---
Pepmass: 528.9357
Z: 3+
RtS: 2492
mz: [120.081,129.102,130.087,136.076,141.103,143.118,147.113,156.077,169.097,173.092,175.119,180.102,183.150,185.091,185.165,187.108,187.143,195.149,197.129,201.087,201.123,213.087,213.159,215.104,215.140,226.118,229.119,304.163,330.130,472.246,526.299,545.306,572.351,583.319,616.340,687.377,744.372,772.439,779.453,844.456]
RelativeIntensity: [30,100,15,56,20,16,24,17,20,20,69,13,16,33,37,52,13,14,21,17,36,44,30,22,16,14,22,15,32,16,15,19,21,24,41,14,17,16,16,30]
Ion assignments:
ion	m/z
y1 +R	175.119
y5	572.351
y6 +D	687.377
y13²⁺	744.372
b2 +PD	213.087
a2	185.091
Best hit: PDIEGETRDALVNR
Match probability: 0.65
Observed mass: 1583.785 Da

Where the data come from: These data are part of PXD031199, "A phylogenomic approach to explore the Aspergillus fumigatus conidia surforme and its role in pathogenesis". Sample conditions: material: conidial surface peptides (trypsin shaving); medium: potato dextrose agar. Digest: trypsin. Note that the instrument was Q Exactive HF.